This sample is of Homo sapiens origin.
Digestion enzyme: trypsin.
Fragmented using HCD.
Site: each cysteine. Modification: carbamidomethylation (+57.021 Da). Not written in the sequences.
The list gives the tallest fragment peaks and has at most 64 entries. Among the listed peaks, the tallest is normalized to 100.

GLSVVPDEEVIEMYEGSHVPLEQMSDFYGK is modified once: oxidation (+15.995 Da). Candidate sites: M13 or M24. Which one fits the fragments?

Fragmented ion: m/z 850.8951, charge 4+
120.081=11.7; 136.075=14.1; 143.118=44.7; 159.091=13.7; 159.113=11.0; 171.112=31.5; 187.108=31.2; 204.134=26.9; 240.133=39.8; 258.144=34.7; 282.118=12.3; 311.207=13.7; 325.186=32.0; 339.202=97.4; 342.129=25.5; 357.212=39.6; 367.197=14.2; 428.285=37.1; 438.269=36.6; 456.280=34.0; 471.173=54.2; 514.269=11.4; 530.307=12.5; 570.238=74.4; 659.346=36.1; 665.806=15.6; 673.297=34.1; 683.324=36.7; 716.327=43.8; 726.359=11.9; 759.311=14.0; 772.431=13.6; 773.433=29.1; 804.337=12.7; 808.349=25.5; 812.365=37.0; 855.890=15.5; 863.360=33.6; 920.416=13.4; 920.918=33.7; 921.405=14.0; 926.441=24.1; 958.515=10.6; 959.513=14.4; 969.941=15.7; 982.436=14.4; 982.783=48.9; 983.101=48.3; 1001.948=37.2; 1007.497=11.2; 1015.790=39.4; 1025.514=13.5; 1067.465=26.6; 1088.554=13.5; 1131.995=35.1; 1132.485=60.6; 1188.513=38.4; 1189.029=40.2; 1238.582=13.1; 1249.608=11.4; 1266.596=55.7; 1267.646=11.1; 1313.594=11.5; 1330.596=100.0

The ion evidence from y7 at 863.360, y17++ at 1001.948 and y11 at 1330.596 matches a modified M24 and not a modification on M13. It is on M24, making the peptide GLSVVPDEEVIEMYEGSHVPLEQM(ox)SDFYGK.

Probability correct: 0.99
Marked peaks: imm F 120.081; imm Y 136.075; a2 143.118; b2 171.112; y2-NH3 187.108; y2 204.134; b3-H2O 240.133; b3 258.144; internal GSH 282.118; b4-H2O 339.202; internal PDE 342.129; b4 357.212; y3 367.197; a5 428.285; b5-H2O 438.269; b5 456.280; internal PDEE 471.173; y4 514.269; internal PDEEV 570.238; y11++ 665.806; internal PDEEVI 683.324; y6 716.327; y15++ 855.890; y7 863.360; y16++ 920.416; b9 926.441; y17-CH4SO++ 969.941; y25+++ 982.436; y17++ 1001.948; b10-H2O 1007.497; b10 1025.514; y18++ 1067.465; y19++ 1131.995; y20++ 1188.513; y11-CH4SO 1266.596; b12 1267.646; y11 1330.596